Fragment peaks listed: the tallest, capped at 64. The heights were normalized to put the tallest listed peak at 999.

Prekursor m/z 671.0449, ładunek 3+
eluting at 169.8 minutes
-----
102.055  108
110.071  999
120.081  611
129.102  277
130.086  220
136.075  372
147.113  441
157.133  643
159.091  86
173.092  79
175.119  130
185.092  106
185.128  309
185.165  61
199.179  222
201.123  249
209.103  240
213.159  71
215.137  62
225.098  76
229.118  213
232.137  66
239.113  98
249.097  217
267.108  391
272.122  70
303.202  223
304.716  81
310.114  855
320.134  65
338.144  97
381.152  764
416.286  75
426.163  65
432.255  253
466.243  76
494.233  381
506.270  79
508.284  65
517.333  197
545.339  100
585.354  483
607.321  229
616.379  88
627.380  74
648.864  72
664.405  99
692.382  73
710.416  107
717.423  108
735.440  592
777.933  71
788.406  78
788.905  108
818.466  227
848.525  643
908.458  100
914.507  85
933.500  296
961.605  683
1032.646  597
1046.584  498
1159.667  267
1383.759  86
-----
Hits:
#1 ALTTAGISHIIDTTAISIGR: 99%
Modifications: none; Chemical formula: C87H151N25O29; Calculated mass: 2010.1110 Da; Share of listed intensity explained: 27%; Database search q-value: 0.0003; Measured neutral mass: 2010.113 Da; Residues the ladder does not order: A1-L2, T3-I7, S17-I18
Ions assigned: 110.07 imm H; 157.13 a2; 175.12 y1; 185.13 b2; 232.14 y2; 432.26 y4; 545.34 y5; 616.38 y6; 648.86 y12^2; 692.38 y13^2; 717.42 y7; 818.47 y8; 933.50 y9; 1046.58 y10; 1159.67 y11; 1383.76 y13

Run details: Protease used: trypsin. Acquisition was done on Q Exactive.